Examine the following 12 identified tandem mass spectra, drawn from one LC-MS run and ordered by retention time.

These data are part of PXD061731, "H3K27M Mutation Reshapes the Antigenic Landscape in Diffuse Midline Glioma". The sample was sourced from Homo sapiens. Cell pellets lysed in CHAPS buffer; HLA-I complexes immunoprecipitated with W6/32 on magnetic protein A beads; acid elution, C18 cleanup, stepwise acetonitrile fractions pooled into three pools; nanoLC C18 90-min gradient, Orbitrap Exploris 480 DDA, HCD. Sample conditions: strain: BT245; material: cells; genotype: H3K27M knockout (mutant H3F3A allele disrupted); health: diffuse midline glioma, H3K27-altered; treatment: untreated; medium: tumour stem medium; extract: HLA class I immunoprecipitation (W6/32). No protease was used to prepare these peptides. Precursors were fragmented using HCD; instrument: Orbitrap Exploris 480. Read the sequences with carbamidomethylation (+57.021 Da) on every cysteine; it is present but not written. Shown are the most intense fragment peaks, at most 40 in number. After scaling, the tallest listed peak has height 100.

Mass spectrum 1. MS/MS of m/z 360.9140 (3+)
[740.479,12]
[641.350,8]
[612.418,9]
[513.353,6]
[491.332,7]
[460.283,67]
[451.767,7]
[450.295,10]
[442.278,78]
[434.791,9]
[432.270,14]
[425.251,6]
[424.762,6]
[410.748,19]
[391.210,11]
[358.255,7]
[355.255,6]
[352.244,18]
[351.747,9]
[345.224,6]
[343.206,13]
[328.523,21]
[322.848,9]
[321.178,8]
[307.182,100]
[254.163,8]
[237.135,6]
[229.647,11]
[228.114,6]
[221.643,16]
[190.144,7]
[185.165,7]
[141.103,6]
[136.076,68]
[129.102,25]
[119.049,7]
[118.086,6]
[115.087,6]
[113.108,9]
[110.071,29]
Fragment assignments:
513.353 → y4
612.418 → y5 +V
740.479 → y6 +Q
434.791 → y7(2+) +K
491.332 → y8(2+) +L
254.163 → y2-H2O
185.165 → a2
Candidates, best first:
#1 VLKQVIKPR (0.90)
Mods: none | Cleavages seen: 5 of 8 | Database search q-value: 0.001 | Residues whose order the peaks leave open: I6-R9
Probably co-isolated: YARLHPRAV, charge 3, m/z 361.55; its peaks: y1 118.086, y3 345.224, b3 391.210, y4 442.278, b5 641.350

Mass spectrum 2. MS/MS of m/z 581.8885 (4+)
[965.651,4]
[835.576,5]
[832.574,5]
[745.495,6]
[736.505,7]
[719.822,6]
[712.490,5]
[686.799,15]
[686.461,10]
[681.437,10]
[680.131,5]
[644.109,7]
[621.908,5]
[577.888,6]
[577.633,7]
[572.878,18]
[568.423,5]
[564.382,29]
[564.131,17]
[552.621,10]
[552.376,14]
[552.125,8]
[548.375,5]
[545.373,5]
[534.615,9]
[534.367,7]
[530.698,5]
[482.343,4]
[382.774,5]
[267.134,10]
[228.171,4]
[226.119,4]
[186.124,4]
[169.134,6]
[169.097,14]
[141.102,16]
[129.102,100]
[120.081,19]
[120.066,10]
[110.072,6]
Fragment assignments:
120.066 → y1 +T
267.134 → y2 +F
681.437 → y12(2+)
745.495 → y13(2+) +K
686.461 → y18(3+)
564.131 → y20(4+) +PV
169.097 → b2 +AP
736.505 → b7
835.576 → b8 +V
482.343 → b9(2+) +K
530.698 → b15(3+)
965.651 → b18(2+) +QVL
644.109 → b18(3+)
686.799 → b19(3+) +K
141.102 → a2
577.633 → p-NH3(4+)
120.081 → Imm-F
564.382 → y20(4+) M+1
577.888 → p-NH3(4+) M+1
Candidates, best first:
#1 APVKKLVVKGGKKKKQVLKFT (0.90)
Mods: none | Cleavages seen: 10 of 20 | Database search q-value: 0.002 | Residues whose order the peaks leave open: K4-V7, G10-K15, Q16-L18

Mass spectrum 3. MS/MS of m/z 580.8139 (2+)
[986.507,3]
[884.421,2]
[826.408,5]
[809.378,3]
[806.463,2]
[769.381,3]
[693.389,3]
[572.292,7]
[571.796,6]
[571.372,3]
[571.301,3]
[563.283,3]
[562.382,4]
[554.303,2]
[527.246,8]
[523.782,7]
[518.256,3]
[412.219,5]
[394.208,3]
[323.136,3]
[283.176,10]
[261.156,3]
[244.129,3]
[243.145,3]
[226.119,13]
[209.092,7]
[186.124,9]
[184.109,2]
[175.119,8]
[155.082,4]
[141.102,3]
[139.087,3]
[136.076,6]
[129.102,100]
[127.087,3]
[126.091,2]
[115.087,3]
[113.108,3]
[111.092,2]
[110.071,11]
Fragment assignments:
175.119 → y1 +R
554.303 → y4 +IHE
986.507 → b8
693.389 → y5-NH3
806.463 → y6-NH3
571.796 → p-H2O(2+)
572.292 → p-NH3(2+)
110.071 → Imm-H
136.076 → Imm-Y
Candidates, best first:
#1 SSYIRIHER (0.85)
#2 SSYLRIHER (0.05)
Mods: none | Cleavages seen: 2 of 8 | Residues whose order the peaks leave open: S1-R5, I6-E8

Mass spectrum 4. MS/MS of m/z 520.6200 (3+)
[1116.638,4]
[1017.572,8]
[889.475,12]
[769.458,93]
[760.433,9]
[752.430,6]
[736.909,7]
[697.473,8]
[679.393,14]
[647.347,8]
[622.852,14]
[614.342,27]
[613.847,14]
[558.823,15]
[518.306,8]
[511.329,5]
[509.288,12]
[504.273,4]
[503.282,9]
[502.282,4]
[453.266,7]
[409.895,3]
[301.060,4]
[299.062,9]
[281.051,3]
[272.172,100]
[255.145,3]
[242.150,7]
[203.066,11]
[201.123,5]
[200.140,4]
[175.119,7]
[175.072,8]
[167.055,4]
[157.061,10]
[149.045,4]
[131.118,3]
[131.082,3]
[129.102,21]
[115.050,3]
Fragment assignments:
518.306 → y5
647.347 → y6 +E
760.433 → y7 +L
889.475 → y8 +E
1017.572 → y9 +K
509.288 → y9(2+)
1116.638 → y10 +V
558.823 → y10(2+)
622.852 → y11(2+) +Q
679.393 → y12(2+) +I
453.266 → y12(3+)
736.909 → y13(2+) +D
203.066 → b2 +SD
613.847 → y11-H2O(2+)
614.342 → y11-NH3(2+)
175.072 → a2
Candidates, best first:
#1 SDIQVKELEKRASG (0.99)
Mods: none | Cleavages seen: 9 of 13 | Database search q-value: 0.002 | Residues whose order the peaks leave open: K10-G14

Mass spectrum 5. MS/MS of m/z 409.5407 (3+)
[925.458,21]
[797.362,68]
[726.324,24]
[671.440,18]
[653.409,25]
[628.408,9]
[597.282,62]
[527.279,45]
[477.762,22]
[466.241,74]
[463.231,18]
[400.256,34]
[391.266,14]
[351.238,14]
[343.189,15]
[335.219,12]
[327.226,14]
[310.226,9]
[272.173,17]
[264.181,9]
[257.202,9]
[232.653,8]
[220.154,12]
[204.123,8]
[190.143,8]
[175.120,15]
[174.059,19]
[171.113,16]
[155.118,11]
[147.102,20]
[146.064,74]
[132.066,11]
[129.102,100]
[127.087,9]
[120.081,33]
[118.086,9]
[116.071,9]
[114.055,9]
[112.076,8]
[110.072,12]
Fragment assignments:
466.241 → y4
597.282 → y5 +M
726.324 → y6 +E
797.362 → y7 +A
925.458 → y8 +K
463.231 → y8(2+)
527.279 → y9(2+) +K
174.059 → b1 +[+42.0106]-M
146.064 → a1
120.081 → Imm-F
Candidates, best first:
#1 [+42.0106]-MKKAEMGRFS (0.99)
Mods: acetylation on the N-terminus | Cleavages seen: 6 of 9 | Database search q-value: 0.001 | Residues whose order the peaks leave open: G7-S10

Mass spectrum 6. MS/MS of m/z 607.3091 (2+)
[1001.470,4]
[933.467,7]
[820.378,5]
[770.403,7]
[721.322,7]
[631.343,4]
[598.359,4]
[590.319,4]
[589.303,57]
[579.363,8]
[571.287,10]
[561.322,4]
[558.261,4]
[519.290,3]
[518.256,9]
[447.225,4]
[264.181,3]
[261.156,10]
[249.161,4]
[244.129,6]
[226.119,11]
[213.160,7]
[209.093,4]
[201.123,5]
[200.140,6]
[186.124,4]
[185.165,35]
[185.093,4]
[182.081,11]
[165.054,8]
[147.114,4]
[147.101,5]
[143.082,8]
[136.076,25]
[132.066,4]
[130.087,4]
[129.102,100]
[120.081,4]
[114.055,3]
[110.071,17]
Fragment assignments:
182.081 → y1 +Y
213.160 → b2 +VI
770.403 → b7
933.467 → b8 +Y
185.165 → a2
519.290 → int. KQYV
136.076 → Imm-Y
Candidates, best first:
#1 VIDDAKQYVY (0.90)
Mods: none | Cleavages seen: 4 of 9 | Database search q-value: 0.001 | Residues whose order the peaks leave open: V1-I2, D3-Q7

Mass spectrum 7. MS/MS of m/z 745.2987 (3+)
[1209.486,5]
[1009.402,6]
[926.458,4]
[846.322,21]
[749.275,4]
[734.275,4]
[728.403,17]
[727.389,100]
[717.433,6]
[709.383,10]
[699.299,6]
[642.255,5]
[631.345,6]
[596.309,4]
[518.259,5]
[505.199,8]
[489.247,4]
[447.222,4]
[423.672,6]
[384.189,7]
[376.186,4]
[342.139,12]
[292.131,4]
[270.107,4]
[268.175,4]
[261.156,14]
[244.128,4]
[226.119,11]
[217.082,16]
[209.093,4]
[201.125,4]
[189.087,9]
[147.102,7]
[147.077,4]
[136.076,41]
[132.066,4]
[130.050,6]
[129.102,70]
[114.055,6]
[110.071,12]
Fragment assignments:
342.139 → y3 +HGE
505.199 → y4 +Y
749.275 → y6 +DE
846.322 → y7 +P
423.672 → y7(2+)
1009.402 → y8 +Y
1209.486 → y10 +AE
217.082 → b2 +SE
734.275 → b7
130.050 → y1-H2O
189.087 → a2
642.255 → int. PDEYH
110.071 → Imm-H
136.076 → Imm-Y
Candidates, best first:
#1 SEISDSDYQAEYPDEYHGE (0.90)
Mods: none | Cleavages seen: 8 of 18 | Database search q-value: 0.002 | Residues whose order the peaks leave open: S1-E2, I3-D7, Y8-Q9, A10-E11, D14-E15, H17-E19

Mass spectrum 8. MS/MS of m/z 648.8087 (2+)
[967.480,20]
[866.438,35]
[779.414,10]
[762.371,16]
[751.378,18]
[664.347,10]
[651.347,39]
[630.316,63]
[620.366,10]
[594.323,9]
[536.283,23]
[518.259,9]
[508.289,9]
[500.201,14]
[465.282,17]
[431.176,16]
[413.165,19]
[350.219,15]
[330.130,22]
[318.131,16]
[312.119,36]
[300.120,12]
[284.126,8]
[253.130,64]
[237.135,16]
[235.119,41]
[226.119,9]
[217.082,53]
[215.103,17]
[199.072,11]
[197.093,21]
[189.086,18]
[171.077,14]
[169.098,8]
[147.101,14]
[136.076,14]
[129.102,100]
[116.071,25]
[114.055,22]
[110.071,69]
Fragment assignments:
116.071 → y1 +P
253.130 → y2 +H
465.282 → y4 +LV
594.323 → y5 +E
651.347 → y6 +G
866.438 → y8 +SQ
967.480 → y9 +T
114.055 → b1 +[+42.0106]-A
215.103 → b2 +T
330.130 → b3 +D
431.176 → b4 +T
235.119 → y2-H2O
762.371 → y7-NH3
197.093 → b2-H2O
312.119 → b3-H2O
413.165 → b4-H2O
500.201 → b5-H2O
171.077 → int. TS-H2O
189.086 → int. TS
199.072 → int. TD-H2O
217.082 → int. TD
237.135 → int. VH
300.120 → int. TDT-H2O
318.131 → int. TDT
350.219 → int. LVH
110.071 → Imm-H
Candidates, best first:
#1 [+42.0106]-ATDTSQGELVHP (0.99)
Mods: acetylation on the N-terminus | Cleavages seen: 9 of 11 | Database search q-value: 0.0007 | Residues whose order the peaks leave open: S5-Q6, L9-V10

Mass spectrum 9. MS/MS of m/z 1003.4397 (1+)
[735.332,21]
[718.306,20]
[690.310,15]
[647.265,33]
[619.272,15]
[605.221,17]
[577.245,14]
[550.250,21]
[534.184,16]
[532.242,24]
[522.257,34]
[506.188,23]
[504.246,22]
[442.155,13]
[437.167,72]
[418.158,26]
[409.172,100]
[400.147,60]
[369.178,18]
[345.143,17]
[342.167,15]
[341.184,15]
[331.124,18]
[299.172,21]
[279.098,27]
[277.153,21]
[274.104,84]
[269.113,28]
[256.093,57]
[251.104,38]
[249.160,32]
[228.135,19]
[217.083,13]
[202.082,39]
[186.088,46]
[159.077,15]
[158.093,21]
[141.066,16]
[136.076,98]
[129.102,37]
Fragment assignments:
269.113 → y2 +SY
159.077 → b2 +GT
274.104 → b3 +D
437.167 → b4 +Y
550.250 → b5 +I
735.332 → b7 +NA
251.104 → y2-H2O
532.242 → b5-H2O
647.265 → b6-NH3
718.306 → b7-NH3
409.172 → a4
522.257 → a5
299.172 → int. INA
136.076 → Imm-Y
Candidates, best first:
#1 GTDYINASY (0.99)
Mods: none | Cleavages seen: 5 of 8 | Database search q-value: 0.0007 | Residues whose order the peaks leave open: G1-T2, N6-A7, S8-Y9

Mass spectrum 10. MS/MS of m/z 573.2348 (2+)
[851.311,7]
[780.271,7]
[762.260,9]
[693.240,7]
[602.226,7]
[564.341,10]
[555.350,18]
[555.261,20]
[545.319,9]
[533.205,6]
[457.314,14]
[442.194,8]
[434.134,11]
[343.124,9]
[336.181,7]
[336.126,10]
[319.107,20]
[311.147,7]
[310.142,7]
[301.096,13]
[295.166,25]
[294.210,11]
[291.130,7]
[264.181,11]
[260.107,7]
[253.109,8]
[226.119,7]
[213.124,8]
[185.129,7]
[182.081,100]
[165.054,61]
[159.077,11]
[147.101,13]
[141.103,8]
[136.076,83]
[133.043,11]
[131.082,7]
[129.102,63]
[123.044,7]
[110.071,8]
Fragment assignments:
182.081 → y1 +Y
295.166 → y2 +L
159.077 → b2 +AS
434.134 → b4 +DC
533.205 → b5 +V
693.240 → b6 +C
780.271 → b7 +S
851.311 → b8 +A
762.260 → b7-H2O
131.082 → a2
185.129 → int. AL
260.107 → int. CV
301.096 → int. CSA-H2O
319.107 → int. CSA
133.043 → Imm-C(cam)
136.076 → Imm-Y
Candidates, best first:
#1 ASDCVCSALY (0.98)
Mods: only the fixed ones | Cleavages seen: 7 of 9 | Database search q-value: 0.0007 | Residues whose order the peaks leave open: A1-S2, D3-C4

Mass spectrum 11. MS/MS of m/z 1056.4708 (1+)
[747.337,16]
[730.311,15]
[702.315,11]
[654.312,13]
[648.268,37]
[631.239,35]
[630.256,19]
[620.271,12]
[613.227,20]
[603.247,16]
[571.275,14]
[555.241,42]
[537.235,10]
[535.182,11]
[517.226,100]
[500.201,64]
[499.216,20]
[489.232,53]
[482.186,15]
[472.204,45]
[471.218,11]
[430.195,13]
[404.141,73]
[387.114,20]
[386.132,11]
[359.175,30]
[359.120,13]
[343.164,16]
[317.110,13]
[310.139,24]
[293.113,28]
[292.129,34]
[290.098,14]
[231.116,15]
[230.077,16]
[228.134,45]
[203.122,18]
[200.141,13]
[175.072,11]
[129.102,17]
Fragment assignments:
310.139 → y2 +QY
175.072 → b2 +SS
290.098 → b3 +D
404.141 → b4 +N
517.226 → b5 +I
648.268 → b6 +M
747.337 → b7 +V
292.129 → y2-H2O
386.132 → b4-H2O
387.114 → b4-NH3
499.216 → b5-H2O
500.201 → b5-NH3
630.256 → b6-H2O
631.239 → b6-NH3
730.311 → b7-NH3
489.232 → a5
620.271 → a6
200.141 → int. NI-CO
203.122 → int. MV-CO
228.134 → int. NI
230.077 → int. DN
231.116 → int. MV
317.110 → int. SDN
343.164 → int. DNI
359.175 → int. NIM
430.195 → int. SDNI
Candidates, best first:
#1 SSDNIMVQY (0.99)
Mods: none | Cleavages seen: 6 of 8 | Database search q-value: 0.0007 | Residues whose order the peaks leave open: Q8-Y9

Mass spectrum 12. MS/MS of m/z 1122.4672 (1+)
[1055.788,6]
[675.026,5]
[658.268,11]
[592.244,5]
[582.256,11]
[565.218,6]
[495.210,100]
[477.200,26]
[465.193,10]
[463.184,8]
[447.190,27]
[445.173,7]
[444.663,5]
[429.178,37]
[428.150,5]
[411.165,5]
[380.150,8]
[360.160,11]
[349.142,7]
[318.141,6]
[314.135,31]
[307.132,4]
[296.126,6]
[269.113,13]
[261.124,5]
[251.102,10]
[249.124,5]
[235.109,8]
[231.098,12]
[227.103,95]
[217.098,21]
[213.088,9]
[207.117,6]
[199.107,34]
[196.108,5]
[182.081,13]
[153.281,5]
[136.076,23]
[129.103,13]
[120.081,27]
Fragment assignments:
182.081 → y1 +Y
269.113 → y2 +S
495.210 → y4 +PE
658.268 → y5 +Y
231.098 → b2 +ET
465.193 → b4 +FS
251.102 → y2-H2O
477.200 → y4-H2O
447.190 → b4-H2O
199.107 → int. PE-CO
217.098 → int. FS-H2O
227.103 → int. PE
235.109 → int. FS
249.124 → int. TF
261.124 → int. YP
296.126 → int. PES-H2O
314.135 → int. PES
120.081 → Imm-F
136.076 → Imm-Y
Candidates, best first:
#1 ETFSYPESY (0.99)
Mods: none | Cleavages seen: 5 of 8 | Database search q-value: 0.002 | Residues whose order the peaks leave open: E1-T2, F3-S4, P6-E7